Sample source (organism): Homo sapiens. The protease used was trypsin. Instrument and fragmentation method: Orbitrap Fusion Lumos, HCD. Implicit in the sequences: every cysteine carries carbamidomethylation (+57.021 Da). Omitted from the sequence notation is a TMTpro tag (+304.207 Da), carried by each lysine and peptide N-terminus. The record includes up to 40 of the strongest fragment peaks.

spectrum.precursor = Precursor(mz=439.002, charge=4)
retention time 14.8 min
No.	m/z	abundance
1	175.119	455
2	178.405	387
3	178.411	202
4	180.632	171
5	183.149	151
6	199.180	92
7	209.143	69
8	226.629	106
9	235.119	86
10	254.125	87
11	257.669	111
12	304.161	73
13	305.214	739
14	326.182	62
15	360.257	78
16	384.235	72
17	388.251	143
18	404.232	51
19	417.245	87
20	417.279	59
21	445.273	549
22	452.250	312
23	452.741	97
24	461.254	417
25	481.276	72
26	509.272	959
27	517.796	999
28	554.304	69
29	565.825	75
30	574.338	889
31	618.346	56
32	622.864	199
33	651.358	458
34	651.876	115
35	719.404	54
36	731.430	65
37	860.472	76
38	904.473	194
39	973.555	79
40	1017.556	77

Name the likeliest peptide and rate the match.
M[Oxidation]GPLINRPHLER, 99%

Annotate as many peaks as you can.
175.119 → y1
304.161 → y2
417.245 → y3
554.304 → y4
651.358 → y5
326.182 → y5^2+
404.232 → y6^2+
461.254 → y7^2+
517.796 → y8^2+
574.338 → y9^2+
622.864 → y10^2+
452.250 → b1
509.272 → b2
719.404 → b4
904.473 → y7-17
452.741 → y7-17^2+
1017.556 → y8-17
565.825 → y9-17^2+
445.273 → b2-64
481.276 → a2
235.119 → internal-PH
384.235 → internal-INR
305.214 → cleaved tag

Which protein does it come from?
4-trimethylaminobutyraldehyde dehydrogenase (ALDH9A1, P49189), residues 327 to 338.